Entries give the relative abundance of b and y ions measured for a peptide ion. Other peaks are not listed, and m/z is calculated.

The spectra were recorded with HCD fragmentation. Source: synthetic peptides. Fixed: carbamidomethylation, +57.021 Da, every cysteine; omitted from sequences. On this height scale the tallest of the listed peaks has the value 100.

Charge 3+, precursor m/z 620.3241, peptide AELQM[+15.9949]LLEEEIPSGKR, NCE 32
175.119[7] "y1",
201.087[23] "b2",
272.664[23] "y5++",
314.171[4] "b3",
329.206[3] "y6++",
360.235[2] "y3",
442.230[2] "b4",
447.267[8] "y4",
458.248[2] "y8++",
522.770[3] "y9++",
544.320[100] "y5",
579.312[5] "y10++",
589.265[3] "b5",
635.854[5] "y11++",
657.404[10] "y6",
702.349[5] "b6",
709.371[9] "y12++",
773.401[5] "y13++",
786.447[9] "y7",
815.433[4] "b7",
829.943[5] "y14++",
915.489[11] "y8",
944.476[2] "b8",
1044.532[14] "y9",
1073.518[3] "b9",
1157.616[6] "y10",
1202.561[2] "b10",
1270.700[3] "y11"

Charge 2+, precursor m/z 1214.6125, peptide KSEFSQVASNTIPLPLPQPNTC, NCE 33
179.048[4] "y1",
280.096[13] "y2",
394.139[3] "y3",
491.192[100] "y4",
619.250[2] "y5",
707.336[3] "b6",
716.303[55] "y6",
806.404[7] "b7",
829.387[3] "y7",
877.441[5] "b8",
926.440[18] "y8",
964.473[2] "b9",
1039.524[2] "y9",
1078.516[2] "b10",
1136.577[14] "y10",
1179.564[4] "b11",
1249.661[1] "y11",
1292.648[11] "b12",
1502.785[2] "b14"

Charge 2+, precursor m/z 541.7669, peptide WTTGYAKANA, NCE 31
204.098[11] "y2",
275.135[6] "y3",
288.134[54] "b2",
319.169[3] "y6++",
398.203[4] "y8++",
403.230[44] "y4",
404.703[1] "b7++",
440.222[2] "b8++",
446.203[3] "b4",
474.267[49] "y5",
609.267[2] "b5",
637.330[20] "y6",
680.304[2] "b6",
694.352[53] "y7",
795.400[100] "y8",
808.399[3] "b7",
879.436[8] "b8",
896.447[36] "y9"

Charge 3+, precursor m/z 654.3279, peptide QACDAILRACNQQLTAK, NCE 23
147.113[3] "y1",
200.103[14] "b2",
218.150[4] "y2",
319.198[5] "y3",
360.134[3] "b3",
432.282[3] "y4",
481.740[3] "y8++",
560.340[3] "y5",
595.309[36] "y10++",
651.851[100] "y11++",
688.399[2] "y6",
708.393[71] "y12++",
743.912[43] "y13++",
801.425[60] "y14++",
802.442[17] "y7",
872.417[2] "b15++",
881.440[56] "y15++",
916.959[14] "y16++",
962.472[3] "y8",
1033.510[5] "y9"